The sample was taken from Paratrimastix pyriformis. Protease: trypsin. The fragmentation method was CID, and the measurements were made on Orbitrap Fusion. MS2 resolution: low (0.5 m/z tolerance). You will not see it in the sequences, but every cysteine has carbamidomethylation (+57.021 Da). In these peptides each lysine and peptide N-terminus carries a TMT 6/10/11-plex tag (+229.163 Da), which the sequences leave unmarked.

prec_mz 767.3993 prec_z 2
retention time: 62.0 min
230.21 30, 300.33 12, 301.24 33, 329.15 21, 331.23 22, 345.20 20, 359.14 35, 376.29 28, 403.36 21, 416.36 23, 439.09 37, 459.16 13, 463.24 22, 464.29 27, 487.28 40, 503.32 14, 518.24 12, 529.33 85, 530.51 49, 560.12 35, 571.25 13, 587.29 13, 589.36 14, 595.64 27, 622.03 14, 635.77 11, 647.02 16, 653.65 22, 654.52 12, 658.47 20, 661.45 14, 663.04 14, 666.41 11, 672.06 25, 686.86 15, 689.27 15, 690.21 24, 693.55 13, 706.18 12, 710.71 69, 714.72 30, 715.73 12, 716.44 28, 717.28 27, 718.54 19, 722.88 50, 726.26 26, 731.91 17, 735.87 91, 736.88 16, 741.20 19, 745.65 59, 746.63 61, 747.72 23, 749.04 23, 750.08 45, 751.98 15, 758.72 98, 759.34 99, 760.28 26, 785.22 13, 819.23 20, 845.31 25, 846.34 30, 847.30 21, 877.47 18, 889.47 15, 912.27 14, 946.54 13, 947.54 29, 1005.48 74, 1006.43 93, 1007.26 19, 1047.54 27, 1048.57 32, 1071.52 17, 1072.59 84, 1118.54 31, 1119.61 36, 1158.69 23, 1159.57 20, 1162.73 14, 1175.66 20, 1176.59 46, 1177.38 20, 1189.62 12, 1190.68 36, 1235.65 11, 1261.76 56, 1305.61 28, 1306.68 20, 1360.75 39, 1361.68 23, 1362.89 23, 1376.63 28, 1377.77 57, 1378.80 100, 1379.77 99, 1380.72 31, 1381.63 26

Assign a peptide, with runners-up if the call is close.
- EQTQCELAAVR (0.99)

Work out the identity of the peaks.
345.20,y3
416.36,y4
529.33,y5
658.47,y6
946.54,y8
1047.54,y9
1175.66,y10
359.14,b1
487.28,b2
716.44,b4
1005.48,b6
1118.54,b7
1189.62,b8
571.25,b3-NH3
331.23,a1
459.16,a2
758.72,precursor-H2O^2

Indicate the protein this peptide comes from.
E3 ubiquitin-protein ligase HECTD1 (PAPYR_4495, A0ABQ8UJP5), residues 895 to 905.

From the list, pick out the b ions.
b1, b2, b4, b6, b7 and b8.

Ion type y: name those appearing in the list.
y3, y4, y5, y6, y8, y9 and y10.